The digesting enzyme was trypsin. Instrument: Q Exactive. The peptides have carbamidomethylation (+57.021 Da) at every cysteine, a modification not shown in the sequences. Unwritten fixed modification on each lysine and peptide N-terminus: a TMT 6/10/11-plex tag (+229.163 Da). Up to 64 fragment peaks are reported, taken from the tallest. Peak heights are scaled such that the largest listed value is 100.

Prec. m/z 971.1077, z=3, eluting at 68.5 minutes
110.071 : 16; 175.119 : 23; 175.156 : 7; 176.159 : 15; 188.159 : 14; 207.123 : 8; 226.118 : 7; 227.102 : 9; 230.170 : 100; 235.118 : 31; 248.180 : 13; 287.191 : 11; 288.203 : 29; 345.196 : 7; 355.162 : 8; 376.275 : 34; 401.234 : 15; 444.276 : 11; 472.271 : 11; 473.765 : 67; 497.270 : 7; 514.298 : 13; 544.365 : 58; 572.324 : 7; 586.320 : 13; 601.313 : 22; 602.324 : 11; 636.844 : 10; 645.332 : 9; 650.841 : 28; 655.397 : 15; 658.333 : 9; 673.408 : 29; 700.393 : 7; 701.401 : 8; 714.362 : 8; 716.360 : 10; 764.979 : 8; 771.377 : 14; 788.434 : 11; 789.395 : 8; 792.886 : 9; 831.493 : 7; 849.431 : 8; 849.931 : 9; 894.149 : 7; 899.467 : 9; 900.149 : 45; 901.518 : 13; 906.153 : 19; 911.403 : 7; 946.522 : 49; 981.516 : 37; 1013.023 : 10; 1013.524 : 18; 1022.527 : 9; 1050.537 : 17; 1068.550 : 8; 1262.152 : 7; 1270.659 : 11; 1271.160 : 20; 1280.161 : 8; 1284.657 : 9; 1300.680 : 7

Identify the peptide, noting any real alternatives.
DKEDPQEMPHS[Phospho]PLGS[Phospho]MPEIR
Conf.: confident
Next best: none

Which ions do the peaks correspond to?
175.12	y_1
288.20	y_2
514.30	y_4
645.33	y_5
345.20	b_1
831.49	b_3
946.52	b_4
473.77	b_4++
586.32	b_6++
1300.68	b_7
650.84	b_7++
716.36	b_8++
497.27	y_4-NH3
714.36	y_6-H3PO4
771.38	y_7-H3PO4
981.52	y_9-H3PO4
355.16	internal PQE
110.07	H immonium
230.17	intact tag

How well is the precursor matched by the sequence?
Error -3.0 ppm vs. calculated m/z 971.1106.

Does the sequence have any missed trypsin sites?
Missed after K2; count 1.

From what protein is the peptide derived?
Sp110 nuclear body protein (SP110, Q9HB58), residues 234 to 253.

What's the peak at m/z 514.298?
Peak m/z 514.298 -> y_4: the last 4 residues (PEIR), charge 1+.